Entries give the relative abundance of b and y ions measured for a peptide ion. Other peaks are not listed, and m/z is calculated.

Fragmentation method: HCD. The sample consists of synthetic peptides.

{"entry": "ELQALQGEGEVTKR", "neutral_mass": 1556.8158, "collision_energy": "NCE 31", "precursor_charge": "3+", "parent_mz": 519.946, "mz_array": [175.119,243.134,252.169,303.214,345.201,371.193,404.262,409.722,438.233,442.230,502.262,503.330,555.314,558.804,594.323,632.373,658.352,689.394,714.894,818.437,875.458,1003.517,1116.601], "intensity_array": [0.18,0.11,0.04,0.06,0.22,0.08,0.24,0.06,0.62,0.05,0.65,0.19,0.03,0.63,1.00,0.08,0.34,0.53,0.05,0.13,0.87,0.23,0.08], "label": ["y1","b2","y4(2+)","y2","y6(2+)","b3","y3","y7(2+)","y8(2+)","b4","y9(2+)","y4","b5","y10(2+)","y11(2+)","y5","y12(2+)","y6","y13(2+)","y7","y8","y9","y10"]}

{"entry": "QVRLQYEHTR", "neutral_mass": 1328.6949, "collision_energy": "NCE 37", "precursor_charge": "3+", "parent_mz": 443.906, "mz_array": [175.119,207.116,249.163,271.638,276.167,313.193,353.169,384.235,413.226,473.741,497.319,542.268,551.791,601.325,625.378,705.331,788.441,833.390,917.484,946.474], "intensity_array": [0.60,0.24,0.02,0.01,0.54,0.02,0.02,0.09,1.00,0.01,0.52,0.47,0.14,0.19,0.20,0.31,0.03,0.05,0.02,0.05], "label": ["y1","y3(2+)","b4(2+)","y4(2+)","y2","b5(2+)","y5(2+)","b3","y3","y7(2+)","b4","y4","y8(2+)","y9(2+)","b5","y5","b6","y6","b7","y7"]}

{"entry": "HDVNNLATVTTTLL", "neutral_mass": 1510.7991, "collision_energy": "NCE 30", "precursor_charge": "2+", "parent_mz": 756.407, "mz_array": [245.186,253.093,346.234,352.162,382.688,433.212,447.281,466.204,482.746,533.270,580.247,693.331,764.369,865.416,964.485,1065.532,1267.628], "intensity_array": [0.30,0.12,0.05,0.06,0.19,0.45,0.03,0.08,0.23,1.00,0.12,0.31,0.56,0.53,0.61,0.19,0.06], "label": ["y2","b2","y3","b3","b7(2+)","b8(2+)","y4","b4","b9(2+)","b10(2+)","b5","b6","b7","b8","b9","b10","b12"]}

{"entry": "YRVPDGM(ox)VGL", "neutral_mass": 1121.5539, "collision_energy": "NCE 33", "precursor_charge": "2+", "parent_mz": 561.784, "mz_array": [132.102,189.123,288.192,320.172,344.674,418.192,419.240,467.726,480.253,496.237,516.293,631.320,688.341,704.328,803.397,835.377,934.445,991.467], "intensity_array": [0.20,0.41,0.08,0.10,0.07,0.38,0.11,0.03,0.01,0.03,0.01,0.18,0.52,0.03,0.01,1.00,0.17,0.14], "label": ["y1","y2","y3","b2","b6(2+)","b7(2+)","b3","b8(2+)","y9(2+)","b9(2+)","b4","b5","b6","y7","y8","b7","b8","b9"]}

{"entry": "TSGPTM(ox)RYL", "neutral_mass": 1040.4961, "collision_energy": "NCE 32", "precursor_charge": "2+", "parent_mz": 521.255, "mz_array": [132.102,189.087,295.165,398.705,427.215,451.266,470.731,598.302,699.349,796.402,853.424,940.456], "intensity_array": [0.11,0.35,0.07,1.00,0.50,0.21,0.17,0.26,0.57,0.42,0.88,0.18], "label": ["y1","b2","y2","y6(2+)","y7(2+)","y3","y8(2+)","y4","y5","y6","y7","y8"]}

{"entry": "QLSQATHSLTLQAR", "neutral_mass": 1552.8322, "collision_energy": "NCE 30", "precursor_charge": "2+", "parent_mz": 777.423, "mz_array": [175.119,242.150,246.156,329.182,374.215,457.241,463.264,487.299,513.788,528.278,549.307,588.346,613.336,629.325,656.852,701.430,713.394,766.384,788.462,853.416,925.521,966.500,1026.569,1067.548,1097.606,1180.632,1225.665,1312.697,1379.728], "intensity_array": [0.21,0.30,0.10,0.15,0.17,0.06,0.13,0.15,0.11,0.07,0.09,0.30,0.14,0.03,1.00,0.26,0.25,0.10,0.86,0.03,0.86,0.02,0.69,0.05,0.52,0.02,0.21,0.45,0.03], "label": ["y1","b2","y2","b3","y3","b4","y8(2+)","y4","y9(2+)","b5","y10(2+)","y5","y11(2+)","b6","y12(2+)","y6","y13(2+)","b7","y7","b8","y8","b9","y9","b10","y10","b11","y11","y12","b13"]}

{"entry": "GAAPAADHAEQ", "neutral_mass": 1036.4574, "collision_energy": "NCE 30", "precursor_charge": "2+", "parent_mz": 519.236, "mz_array": [129.066,147.076,200.103,276.119,297.156,347.156,368.193,419.688,455.207,484.215,599.242,670.279,741.316,838.369,891.396,909.406], "intensity_array": [0.16,0.16,0.10,0.01,0.03,0.04,0.01,1.00,0.12,0.04,0.03,0.12,0.15,0.37,0.04,0.02], "label": ["b2","y1","b3","y2","b4","y3","b5","y8(2+)","y9(2+)","y4","y5","y6","y7","y8","b10","y9"]}

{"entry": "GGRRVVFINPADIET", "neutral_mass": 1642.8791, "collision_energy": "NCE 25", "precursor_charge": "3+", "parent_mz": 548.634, "mz_array": [120.066,249.108,500.296,548.822,584.341,641.854,698.396,762.918], "intensity_array": [0.18,0.04,0.14,0.04,0.10,1.00,0.52,0.64], "label": ["y1","y2","b9(2+)","b10(2+)","b11(2+)","b12(2+)","b13(2+)","b14(2+)"]}

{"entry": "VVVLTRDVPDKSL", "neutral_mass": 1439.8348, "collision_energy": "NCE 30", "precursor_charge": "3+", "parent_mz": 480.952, "mz_array": [132.102,199.144,219.134,280.158,298.213,347.229,462.256,515.780,547.814,559.309,572.322,621.856,658.377,671.390,783.472,882.541,1030.553], "intensity_array": [0.11,0.54,0.19,0.05,0.06,0.10,0.03,0.12,0.12,0.19,0.32,1.00,0.04,0.29,0.12,0.03,0.05], "label": ["y1","b2","y2","y5(2+)","b3","y3","y4","y9(2+)","b10(2+)","y5","y10(2+)","y11(2+)","y6","y12(2+)","b7","b8","y9"]}

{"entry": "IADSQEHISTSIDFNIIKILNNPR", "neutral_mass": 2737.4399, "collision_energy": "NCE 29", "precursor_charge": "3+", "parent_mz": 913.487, "mz_array": [175.119,185.128,272.172,300.155,386.215,427.764,484.306,500.258,515.246,540.848,613.342,644.289,671.404,699.331,726.426,772.865,781.348,829.886,854.521,886.429,894.432,923.015,967.605,979.557,981.464,1048.087,1063.560,1080.689,1082.511,1112.608,1120.102,1169.543,1177.124,1397.654,1456.827,1658.766], "intensity_array": [0.17,0.11,0.17,0.11,0.11,0.22,0.22,0.22,0.06,0.06,0.61,0.11,0.28,0.39,0.94,0.11,0.39,0.28,1.00,0.28,0.39,0.72,0.72,0.28,0.11,0.28,0.11,0.17,0.06,0.22,0.06,0.06,0.06,0.22,0.06,0.11], "label": ["y1","b2","y2","b3","y3","y7(2+)","y8(2+)","y4","b5","y9(2+)","y5","b6","y11(2+)","b13(2+)","y6","b14(2+)","b7","b15(2+)","y7","b16(2+)","b8","y16(2+)","y8","y17(2+)","b9","y18(2+)","b19(2+)","y9","b10","y19(2+)","b20(2+)","b11","b21(2+)","b13","y12","b15"]}